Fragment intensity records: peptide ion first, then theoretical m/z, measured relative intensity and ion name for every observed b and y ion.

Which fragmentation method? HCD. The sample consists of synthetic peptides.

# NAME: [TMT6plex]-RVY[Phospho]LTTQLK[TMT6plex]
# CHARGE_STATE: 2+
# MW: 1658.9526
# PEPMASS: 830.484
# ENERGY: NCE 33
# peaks
376.276  100 (y1)
386.271  64 (b1)
485.340  11 (b2)
489.360  33 (y2)
586.307  8 (b7^2+)
617.418  18 (y3)
642.849  4 (b8^2+)
718.466  13 (y4)
728.369  4 (b3)
819.514  9 (y5)
841.453  6 (b4)
932.598  4 (y6)
942.501  3 (b5)
1171.607  11 (b7)
1175.627  9 (y7)
1274.696  28 (y8)
1284.691  20 (b8)

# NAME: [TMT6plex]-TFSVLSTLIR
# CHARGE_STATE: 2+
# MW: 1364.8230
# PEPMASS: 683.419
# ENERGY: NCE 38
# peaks
175.119  100 (y1)
288.203  9 (y2)
331.218  46 (b1)
401.287  6 (y3)
478.286  17 (b2)
502.335  6 (y4)
565.318  32 (b3)
589.367  12 (y5)
664.387  67 (b4)
702.451  19 (y6)
777.471  33 (b5)
801.519  8 (y7)
864.503  20 (b6)
888.551  26 (y8)
965.551  22 (b7)
1035.620  35 (y9)
1078.635  12 (b8)
1191.719  12 (b9)

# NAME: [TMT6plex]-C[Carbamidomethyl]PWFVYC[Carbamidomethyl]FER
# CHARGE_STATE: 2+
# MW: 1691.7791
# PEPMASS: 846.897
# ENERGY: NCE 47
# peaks
175.119  74 (y1)
304.162  7 (y2)
390.201  100 (b1)
451.230  9 (y3)
487.254  10 (b2)
611.261  8 (y4)
673.333  31 (b3)
774.324  9 (y5)
820.401  29 (b4)
873.392  6 (y6)
919.470  8 (b5)
1020.461  5 (y7)
1206.540  3 (y8)
1303.593  5 (y9)

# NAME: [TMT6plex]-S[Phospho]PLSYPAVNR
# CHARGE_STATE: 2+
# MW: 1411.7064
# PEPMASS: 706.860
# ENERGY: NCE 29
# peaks
175.119  27 (y1)
289.162  5 (y2)
388.230  2 (y3)
397.169  99 (b1)
459.267  3 (y4)
508.780  2 (y9^2+)
556.320  25 (y5)
607.305  8 (b3)
719.383  17 (y6)
806.416  15 (y7)
857.401  4 (b5)
919.500  2 (y8)
1016.552  100 (y9)
1025.491  4 (b7)
1124.559  4 (b8)
1238.602  5 (b9)

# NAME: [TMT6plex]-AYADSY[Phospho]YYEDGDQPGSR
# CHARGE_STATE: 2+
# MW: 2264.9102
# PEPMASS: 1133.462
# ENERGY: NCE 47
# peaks
175.119  39 (y1)
262.151  7 (y2)
301.207  100 (b1)
319.172  6 (y3)
416.225  48 (y4)
464.271  43 (b2)
535.308  15 (b3)
544.284  55 (y5)
650.335  57 (b4)
659.311  1 (y6)
716.332  23 (y7)
737.367  19 (b5)
831.359  4 (y8)
980.396  6 (b6)

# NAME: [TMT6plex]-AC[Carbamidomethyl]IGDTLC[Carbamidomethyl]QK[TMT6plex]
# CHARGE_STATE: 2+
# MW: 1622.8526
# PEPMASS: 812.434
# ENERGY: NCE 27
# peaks
301.207  41 (b1)
376.276  32 (y1)
461.238  32 (b2)
504.334  18 (y2)
574.322  35 (b3)
631.344  9 (b4)
662.334  4 (y9^2+)
664.365  26 (y3)
746.370  100 (b5)
777.449  14 (y4)
847.418  12 (b6)
878.497  75 (y5)
960.502  10 (b7)
993.524  6 (y6)
1050.545  27 (y7)
1120.533  5 (b8)
1248.591  6 (b9)

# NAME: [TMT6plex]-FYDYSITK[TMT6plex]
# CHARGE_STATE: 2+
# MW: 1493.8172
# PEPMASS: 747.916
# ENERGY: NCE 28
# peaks
376.276  20 (y1)
377.239  33 (b1)
477.323  27 (y2)
540.302  15 (b2)
590.407  10 (y3)
655.329  100 (b3)
677.440  20 (y4)
818.392  11 (b4)
840.503  69 (y5)
905.424  8 (b5)
955.530  14 (y6)
1018.508  9 (b6)
1118.593  18 (y7)

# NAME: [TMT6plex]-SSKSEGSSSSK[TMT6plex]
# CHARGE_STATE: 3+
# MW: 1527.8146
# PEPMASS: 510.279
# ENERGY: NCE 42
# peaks
376.276  63 (y1)
463.308  100 (y2)
532.329  54 (b3)
550.340  73 (y3)
619.361  27 (b4)
637.372  57 (y4)
724.404  19 (y5)
748.404  16 (b5)
781.425  35 (y6)
805.425  15 (b6)

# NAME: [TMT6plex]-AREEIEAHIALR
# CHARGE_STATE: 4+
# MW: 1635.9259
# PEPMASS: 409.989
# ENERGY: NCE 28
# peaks
175.119  14 (y1)
229.158  2 (b2^2+)
236.666  5 (y4^2+)
288.203  10 (y2)
293.679  2 (b3^2+)
305.195  14 (y5^2+)
340.714  16 (y6^2+)
358.200  9 (b4^2+)
359.240  80 (y3)
389.210  31 (b8^3+)
405.235  2 (y7^2+)
414.742  6 (b5^2+)
426.905  4 (b9^3+)
450.584  4 (b10^3+)
461.777  3 (y8^2+)
472.324  61 (y4)
479.264  72 (b6^2+)
488.279  1 (b11^3+)
514.782  100 (b7^2+)
583.312  46 (b8^2+)
609.383  2 (y5)
957.520  2 (b6)
1028.557  6 (b7)

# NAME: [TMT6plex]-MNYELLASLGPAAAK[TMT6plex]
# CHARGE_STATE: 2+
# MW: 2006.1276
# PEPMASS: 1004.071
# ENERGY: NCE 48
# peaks
361.211  89 (b1)
376.276  65 (y1)
447.313  30 (y2)
472.292  2 (y8^2+)
475.254  100 (b2)
518.350  17 (y3)
589.387  4 (y4)
638.317  40 (b3)
686.440  9 (y5)
743.461  11 (y6)
767.360  100 (b4)
856.545  2 (y7)
880.444  37 (b5)
943.577  2 (y8)
993.528  11 (b6)
1064.565  6 (b7)
1151.597  2 (b8)

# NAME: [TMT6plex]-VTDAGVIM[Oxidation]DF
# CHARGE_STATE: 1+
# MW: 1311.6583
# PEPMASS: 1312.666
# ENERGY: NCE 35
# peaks
281.113  1 (y2)
329.239  37 (b1)
428.149  2 (y3)
430.286  15 (b2)
545.313  100 (b3)
616.350  30 (b4)
673.372  94 (b5)
772.440  59 (b6)
885.524  17 (b7)